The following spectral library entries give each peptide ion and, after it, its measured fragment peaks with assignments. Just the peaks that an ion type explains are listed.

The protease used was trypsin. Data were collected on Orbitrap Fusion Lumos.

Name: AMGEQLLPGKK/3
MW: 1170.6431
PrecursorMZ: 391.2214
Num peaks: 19
101.071 7 immonium Q
101.107 3 immonium K
102.055 54 immonium E
104.053 4 immonium M
129.102 90 y1-H2O
130.086 50 y1-NH3
130.104 6 y1-H2O isotope
147.113 100 y1
175.090 17 a2
203.085 4 b2
275.207 6 y2
332.228 8 y3
389.147 2 b4
411.270 4 y4-H2O
429.281 64 y4
517.207 3 b5
542.365 12 y5
655.447 4 y6
783.505 3 y7
Match probability: 0.99